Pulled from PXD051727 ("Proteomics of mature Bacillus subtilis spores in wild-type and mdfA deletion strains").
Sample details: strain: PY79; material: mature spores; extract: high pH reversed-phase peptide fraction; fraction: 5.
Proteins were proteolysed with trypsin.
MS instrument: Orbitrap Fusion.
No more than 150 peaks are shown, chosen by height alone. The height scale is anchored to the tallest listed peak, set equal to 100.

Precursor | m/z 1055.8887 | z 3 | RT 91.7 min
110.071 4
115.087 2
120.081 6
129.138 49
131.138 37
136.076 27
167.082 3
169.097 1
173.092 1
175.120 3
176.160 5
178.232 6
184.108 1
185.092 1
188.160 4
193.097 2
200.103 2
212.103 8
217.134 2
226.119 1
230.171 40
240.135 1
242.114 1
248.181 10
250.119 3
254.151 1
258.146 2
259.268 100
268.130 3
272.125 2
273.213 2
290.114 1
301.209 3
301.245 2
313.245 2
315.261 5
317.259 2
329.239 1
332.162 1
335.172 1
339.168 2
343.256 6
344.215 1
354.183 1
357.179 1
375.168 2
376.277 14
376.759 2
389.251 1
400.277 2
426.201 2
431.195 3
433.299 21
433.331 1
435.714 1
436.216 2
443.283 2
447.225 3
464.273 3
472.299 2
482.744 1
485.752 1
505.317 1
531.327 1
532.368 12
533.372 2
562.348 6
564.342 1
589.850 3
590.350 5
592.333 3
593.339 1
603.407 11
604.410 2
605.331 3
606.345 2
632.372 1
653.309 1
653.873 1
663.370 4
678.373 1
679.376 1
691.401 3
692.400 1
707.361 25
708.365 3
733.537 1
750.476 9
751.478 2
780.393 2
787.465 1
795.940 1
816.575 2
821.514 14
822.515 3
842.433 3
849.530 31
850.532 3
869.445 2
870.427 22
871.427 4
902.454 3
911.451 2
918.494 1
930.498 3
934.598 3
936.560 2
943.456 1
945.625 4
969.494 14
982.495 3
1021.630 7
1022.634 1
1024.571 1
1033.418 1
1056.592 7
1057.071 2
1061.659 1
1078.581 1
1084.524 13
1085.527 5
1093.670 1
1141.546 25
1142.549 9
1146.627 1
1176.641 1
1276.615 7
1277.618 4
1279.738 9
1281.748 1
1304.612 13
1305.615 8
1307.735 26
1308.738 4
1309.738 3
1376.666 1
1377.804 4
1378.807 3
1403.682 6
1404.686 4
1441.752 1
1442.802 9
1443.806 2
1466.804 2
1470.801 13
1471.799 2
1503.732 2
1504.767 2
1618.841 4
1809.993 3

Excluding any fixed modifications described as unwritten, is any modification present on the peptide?
Yes. On the peptide: a TMT 6/10/11-plex tag on the N-terminus, deamidation on N4 and a TMT 6/10/11-plex tag on K26.

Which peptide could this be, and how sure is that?
(+229.16)-AYQN(+0.98)YVDGYVVATNPSTASIAFAVGK(+229.16)
Confidence: near certain

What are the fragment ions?
imm. F 120.081, reporter ion 129.138, reporter ion 131.138, imm. Y 136.076, intact tag 230.171, internal-VDG 272.125, a1 273.213, b1 301.209, internal-PSTA 357.179, y1 376.277, y2 433.299, b2 464.273, y3 532.368, y3 iso1 533.372, a3 564.342, b3 592.333, b3 iso1 593.339, y4 603.407, y4 iso1 604.410, b4 707.361, b4 iso1 708.365, y5 750.476, y5 iso1 751.478, y6 821.514, y6 iso1 822.515, a5 842.433, b5 870.427, b5 iso1 871.427, y7 934.598, b6 969.494, y8 1021.630, y8 iso1 1022.634, b7 1084.524, b7 iso1 1085.527, b8 1141.546, b8 iso1 1142.549, a9 1276.615, a9 iso1 1277.618, b9 1304.612, b9 iso1 1305.615, y12 1377.804, y12 iso1 1378.807, b10 1403.682, b10 iso1 1404.686

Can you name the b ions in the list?
b1, b2, b3, b4, b5, b6, b7, b8, b9 and b10.

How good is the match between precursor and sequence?
Compared with the calculated m/z (1055.8885), the error amounts to +0.2 ppm.

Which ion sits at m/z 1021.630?
m/z 1021.630 is identified as y8, representing the last 8 residues (SIAFAVGK), charge 1+.

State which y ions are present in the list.
y1, y2, y3, y4, y5, y6, y7, y8 and y12.